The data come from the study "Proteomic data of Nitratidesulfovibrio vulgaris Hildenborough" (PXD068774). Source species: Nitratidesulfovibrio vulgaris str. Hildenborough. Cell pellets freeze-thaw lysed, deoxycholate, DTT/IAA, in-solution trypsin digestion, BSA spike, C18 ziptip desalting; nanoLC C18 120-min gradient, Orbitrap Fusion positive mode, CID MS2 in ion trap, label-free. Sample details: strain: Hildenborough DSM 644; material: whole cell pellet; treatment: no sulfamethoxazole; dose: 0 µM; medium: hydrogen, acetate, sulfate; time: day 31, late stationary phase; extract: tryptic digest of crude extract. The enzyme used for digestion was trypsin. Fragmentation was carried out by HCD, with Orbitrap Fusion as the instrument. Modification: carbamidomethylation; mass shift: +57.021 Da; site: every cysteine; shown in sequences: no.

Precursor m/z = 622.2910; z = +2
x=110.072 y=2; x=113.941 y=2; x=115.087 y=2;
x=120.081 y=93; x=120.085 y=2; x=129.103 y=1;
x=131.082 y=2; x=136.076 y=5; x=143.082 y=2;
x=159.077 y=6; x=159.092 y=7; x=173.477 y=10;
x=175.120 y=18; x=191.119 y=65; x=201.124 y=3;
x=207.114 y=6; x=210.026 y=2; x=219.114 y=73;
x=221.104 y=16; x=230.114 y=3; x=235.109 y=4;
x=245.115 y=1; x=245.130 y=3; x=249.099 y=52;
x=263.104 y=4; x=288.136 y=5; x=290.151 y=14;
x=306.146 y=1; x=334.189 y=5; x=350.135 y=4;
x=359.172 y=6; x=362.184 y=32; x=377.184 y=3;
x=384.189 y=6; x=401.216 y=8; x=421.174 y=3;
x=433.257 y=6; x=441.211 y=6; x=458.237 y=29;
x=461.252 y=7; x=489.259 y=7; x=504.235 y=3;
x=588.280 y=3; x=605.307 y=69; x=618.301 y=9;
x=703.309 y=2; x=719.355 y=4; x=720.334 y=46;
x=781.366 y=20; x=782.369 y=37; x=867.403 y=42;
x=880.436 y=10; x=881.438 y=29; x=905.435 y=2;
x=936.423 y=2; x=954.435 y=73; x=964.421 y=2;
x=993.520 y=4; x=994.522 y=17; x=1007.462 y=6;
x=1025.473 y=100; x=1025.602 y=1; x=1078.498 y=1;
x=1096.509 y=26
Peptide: FAASFDFGPER
Reliability: almost certain, 99%
Modified residues: none
Molecular formula: C58H78N14O17
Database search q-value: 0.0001
Source protein: YkgJ family cysteine cluster protein (DVU_3274, Q725Z9)
Position in protein: 62-72
Taxon: Nitratidesulfovibrio vulgaris
Observed mass: 1242.567 Da
Stretches of unproven order: P9-E10
Fragment annotation:
x=110.072 y=2 [none]; x=113.941 y=2 [none]; x=115.087 y=2 [int(AA-28)];
x=120.081 y=93 [imm F]; x=120.085 y=2 [none]; x=129.103 y=1 [none];
x=131.082 y=2 [int(AS-28)]; x=136.076 y=5 [none]; x=143.082 y=2 [int(AA)];
x=159.077 y=6 [int(AS)]; x=159.092 y=7 [none]; x=173.477 y=10 [none];
x=175.120 y=18 [y1]; x=191.119 y=65 [a2]; x=201.124 y=3 [none];
x=207.114 y=6 [int(SF-28)]; x=210.026 y=2 [none]; x=219.114 y=73 [b2];
x=221.104 y=16 [none]; x=230.114 y=3 [int(AAS)]; x=235.109 y=4 [int(SF)];
x=245.115 y=1 [none]; x=245.130 y=3 [none]; x=249.099 y=52 [none];
x=263.104 y=4 [int(FD)]; x=288.136 y=5 [int(ASF-18)]; x=290.151 y=14 [b3];
x=306.146 y=1 [int(ASF)]; x=334.189 y=5 [none]; x=350.135 y=4 [int(SFD)];
x=359.172 y=6 [b4-18]; x=362.184 y=32 [none]; x=377.184 y=3 [b4];
x=384.189 y=6 [y3-17]; x=401.216 y=8 [y3]; x=421.174 y=3 [int(ASFD)];
x=433.257 y=6 [none]; x=441.211 y=6 [y4-17]; x=458.237 y=29 [y4];
x=461.252 y=7 [none]; x=489.259 y=7 [none]; x=504.235 y=3 [y9-18^2+];
x=588.280 y=3 [y5-17]; x=605.307 y=69 [y5]; x=618.301 y=9 [none];
x=703.309 y=2 [y6-17]; x=719.355 y=4 [none]; x=720.334 y=46 [y6];
x=781.366 y=20 [none]; x=782.369 y=37 [none]; x=867.403 y=42 [y7];
x=880.436 y=10 [none]; x=881.438 y=29 [none]; x=905.435 y=2 [none];
x=936.423 y=2 [y8-18]; x=954.435 y=73 [y8]; x=964.421 y=2 [none];
x=993.520 y=4 [none]; x=994.522 y=17 [none]; x=1007.462 y=6 [y9-18];
x=1025.473 y=100 [y9]; x=1025.602 y=1 [none]; x=1078.498 y=1 [y10-18];
x=1096.509 y=26 [y10]